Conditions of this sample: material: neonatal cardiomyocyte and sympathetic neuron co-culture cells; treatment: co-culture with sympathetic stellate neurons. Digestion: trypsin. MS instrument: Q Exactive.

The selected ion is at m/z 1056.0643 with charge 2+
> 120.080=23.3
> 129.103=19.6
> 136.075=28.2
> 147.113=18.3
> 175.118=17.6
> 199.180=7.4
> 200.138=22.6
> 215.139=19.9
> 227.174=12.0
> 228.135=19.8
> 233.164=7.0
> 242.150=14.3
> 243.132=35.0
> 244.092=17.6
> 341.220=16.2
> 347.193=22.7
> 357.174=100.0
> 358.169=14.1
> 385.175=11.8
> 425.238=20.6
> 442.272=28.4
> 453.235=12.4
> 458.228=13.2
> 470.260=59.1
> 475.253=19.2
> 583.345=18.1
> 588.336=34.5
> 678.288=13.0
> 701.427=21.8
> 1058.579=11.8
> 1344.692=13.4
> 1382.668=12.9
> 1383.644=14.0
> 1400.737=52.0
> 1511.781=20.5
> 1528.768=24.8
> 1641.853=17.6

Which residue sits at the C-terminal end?
K, lysine.

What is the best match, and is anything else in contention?
LENLLQGGEVEEVILQAEK
How sure: 99%

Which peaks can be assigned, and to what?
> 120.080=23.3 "none"
> 129.103=19.6 "y1-H2O"
> 136.075=28.2 "none"
> 147.113=18.3 "y1"
> 175.118=17.6 "none"
> 199.180=7.4 "int. LL-CO"
> 200.138=22.6 "int. NL-CO"
> 215.139=19.9 "a2"
> 227.174=12.0 "int. LL"
> 228.135=19.8 "int. NL"
> 233.164=7.0 "none"
> 242.150=14.3 "int. LQ"
> 243.132=35.0 "b2"
> 244.092=17.6 "int. EN"
> 341.220=16.2 "int. NLL"
> 347.193=22.7 "y3"
> 357.174=100.0 "b3"
> 358.169=14.1 "none"
> 385.175=11.8 "none"
> 425.238=20.6 "none"
> 442.272=28.4 "none"
> 453.235=12.4 "b4-NH3"
> 458.228=13.2 "y4-NH3"
> 470.260=59.1 "b4"
> 475.253=19.2 "y4"
> 583.345=18.1 "b5"
> 588.336=34.5 "y5"
> 678.288=13.0 "none"
> 701.427=21.8 "y6"
> 1058.579=11.8 "y9"
> 1344.692=13.4 "none"
> 1382.668=12.9 "none"
> 1383.644=14.0 "none"
> 1400.737=52.0 "y13"
> 1511.781=20.5 "y14-NH3"
> 1528.768=24.8 "y14"
> 1641.853=17.6 "y15"

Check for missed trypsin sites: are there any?
None were missed.

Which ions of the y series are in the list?
y1, y3, y4, y5, y6, y9, y13, y14 and y15.